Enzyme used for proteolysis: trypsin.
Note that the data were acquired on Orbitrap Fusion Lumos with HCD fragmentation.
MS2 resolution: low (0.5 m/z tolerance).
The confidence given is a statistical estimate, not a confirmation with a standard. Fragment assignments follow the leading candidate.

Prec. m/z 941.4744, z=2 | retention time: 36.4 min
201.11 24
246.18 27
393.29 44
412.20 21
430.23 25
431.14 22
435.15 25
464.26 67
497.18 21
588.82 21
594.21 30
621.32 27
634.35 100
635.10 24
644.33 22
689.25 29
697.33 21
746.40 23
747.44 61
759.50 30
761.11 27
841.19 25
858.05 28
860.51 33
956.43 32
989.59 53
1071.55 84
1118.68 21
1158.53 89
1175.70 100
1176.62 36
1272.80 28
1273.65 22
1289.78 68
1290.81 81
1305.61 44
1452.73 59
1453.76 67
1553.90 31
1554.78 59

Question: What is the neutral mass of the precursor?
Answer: Evaluating 2 × (m/z − 1.00728) gives 1880.934 Da.

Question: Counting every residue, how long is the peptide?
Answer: 18 residues.

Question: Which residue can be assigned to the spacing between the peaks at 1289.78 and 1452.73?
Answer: The two peaks differ by 162.95; this matches tyrosine (Y), residue mass 163.06.

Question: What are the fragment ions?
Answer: 464.26 (y(4)) | 634.35 (y(6)) | 747.44 (y(7)) | 860.51 (y(8)) | 989.59 (y(9)) | 1118.68 (y(10)) | 1175.70 (y(11)) | 1289.78 (y(12)) | 1452.73 (y(13)) | 1553.90 (y(14)) | 430.23 (b(5)) | 1305.61 (b(13)) | 412.20 (b(5)-18) | 689.25 (b(7)-18) | 746.40 (b(8)-18) | 1176.62 (y(11) isotope) | 1453.76 (y(13) isotope)

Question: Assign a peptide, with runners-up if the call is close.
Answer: AGSITYNGEELLGLDTTK (prob. 99%)